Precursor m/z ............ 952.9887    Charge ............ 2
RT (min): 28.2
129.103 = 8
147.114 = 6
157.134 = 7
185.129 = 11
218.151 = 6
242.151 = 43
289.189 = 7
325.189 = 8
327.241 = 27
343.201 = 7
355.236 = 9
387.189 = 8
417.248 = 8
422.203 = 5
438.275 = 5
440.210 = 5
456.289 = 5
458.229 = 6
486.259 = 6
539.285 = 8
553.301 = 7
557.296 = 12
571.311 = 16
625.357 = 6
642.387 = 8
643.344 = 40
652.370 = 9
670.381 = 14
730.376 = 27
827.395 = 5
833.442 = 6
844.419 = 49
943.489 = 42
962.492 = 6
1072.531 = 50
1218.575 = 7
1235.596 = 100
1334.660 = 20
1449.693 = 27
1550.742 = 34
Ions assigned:
ion	m/z
y1	147.114
y2	218.151
y3	289.189
y4	417.248
y6	643.344
y7	730.376
y8	844.419
y9	943.489
y10	1072.531
y11	1235.596
y12	1334.660
y13	1449.693
y14	1550.742
b2	185.129
b3	242.151
b4	355.236
b5	456.289
b6	571.311
b7	670.381
b8	833.442
b9	962.492
y1-H2O	129.103
y8-NH3	827.395
y11-NH3	1218.575
b5-H2O	438.275
b6-H2O	553.301
b7-H2O	652.370
a2	157.134
a4	327.241
a7	642.387
internal AGLT	343.201
internal GLTD	387.189
Proposed sequence: LAGLTDVYEVNSPEQAAK
Assignment confidence: near certain
Alternative assignments: nothing close
Chemical formula: C83H133N21O30
Monoisotopic mass: 1903.9527 Da
Precursor mass error: +5.3 ppm
Explained intensity: 92%
Backbone bonds with an ion: 15 of 17
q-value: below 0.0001
Protein match: A-type ATP synthase subunit F (atpF, Q6LYE8)
Position in protein: 17-34

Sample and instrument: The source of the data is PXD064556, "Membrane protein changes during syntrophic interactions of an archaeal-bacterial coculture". Species listed for the study: Nitratidesulfovibrio vulgaris str. Hildenborough and Methanococcus maripaludis S2. The protein sample was treated with trypsin for digestion. The instrument in this experiment was Orbitrap Exploris 480; ions were fragmented by HCD.